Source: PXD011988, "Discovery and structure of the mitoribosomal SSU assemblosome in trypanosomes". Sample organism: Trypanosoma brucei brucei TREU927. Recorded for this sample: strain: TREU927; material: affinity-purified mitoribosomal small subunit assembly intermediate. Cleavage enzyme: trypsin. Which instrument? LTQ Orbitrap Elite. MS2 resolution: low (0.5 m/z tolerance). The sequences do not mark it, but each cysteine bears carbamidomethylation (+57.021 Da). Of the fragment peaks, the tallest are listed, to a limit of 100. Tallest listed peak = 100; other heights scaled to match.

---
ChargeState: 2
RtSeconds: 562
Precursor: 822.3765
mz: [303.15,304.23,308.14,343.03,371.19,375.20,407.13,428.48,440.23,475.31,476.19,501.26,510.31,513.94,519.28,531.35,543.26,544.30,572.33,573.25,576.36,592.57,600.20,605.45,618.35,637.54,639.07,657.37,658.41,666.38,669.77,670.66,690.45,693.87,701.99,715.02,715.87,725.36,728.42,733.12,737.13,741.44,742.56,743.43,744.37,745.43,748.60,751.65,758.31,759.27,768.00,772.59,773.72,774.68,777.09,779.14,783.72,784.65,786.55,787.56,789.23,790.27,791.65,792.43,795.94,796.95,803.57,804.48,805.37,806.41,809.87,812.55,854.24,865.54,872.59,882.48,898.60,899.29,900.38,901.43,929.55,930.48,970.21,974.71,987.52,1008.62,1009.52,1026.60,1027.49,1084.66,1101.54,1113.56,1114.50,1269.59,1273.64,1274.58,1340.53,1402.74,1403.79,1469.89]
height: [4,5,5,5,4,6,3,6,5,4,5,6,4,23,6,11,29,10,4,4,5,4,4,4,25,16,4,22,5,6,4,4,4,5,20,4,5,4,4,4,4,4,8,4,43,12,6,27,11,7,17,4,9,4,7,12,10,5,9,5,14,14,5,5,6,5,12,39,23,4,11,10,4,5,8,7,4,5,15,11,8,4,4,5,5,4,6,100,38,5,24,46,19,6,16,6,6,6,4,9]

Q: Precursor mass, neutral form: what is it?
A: It is 1642.738 Da, since (m/z − 1.00728) × 2 gives that value.

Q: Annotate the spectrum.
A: 304.23 = y2 +ER | 375.20 = y3 +A | 543.26 = y5 +PA | 657.37 = y6 +N | 744.37 = y7 +S | 872.59 = y8 +Q | 929.55 = y9 +G | 1026.60 = y10 +P | 513.94 = y10^2 | 1113.56 = y11 +S | 1273.64 = y12 +C | 637.54 = y12^2 | 1402.74 = y13 +E | 701.99 = y13^2 | 751.65 = y14^2 +V | 371.19 = b4 | 531.35 = b5 +C | 618.35 = b6 +S | 900.38 = b9 +PGQ | 987.52 = b10 +S | 1101.54 = b11 +N | 1269.59 = b13 +PA | 1008.62 = y10-18 | 1009.52 = y10-17 | 600.20 = b6-18 | 882.48 = b9-18 | 544.30 = y5 iso1 | 658.41 = y6 iso1 | 745.43 = y7 iso1 | 901.43 = b9 iso1 | 930.48 = y9 iso1 | 1027.49 = y10 iso1 | 1114.50 = y11 iso1 | 1274.58 = y12 iso1 | 1403.79 = y13 iso1

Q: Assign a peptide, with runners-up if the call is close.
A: AAVECSPGQSNPAAER
Confidence: 99%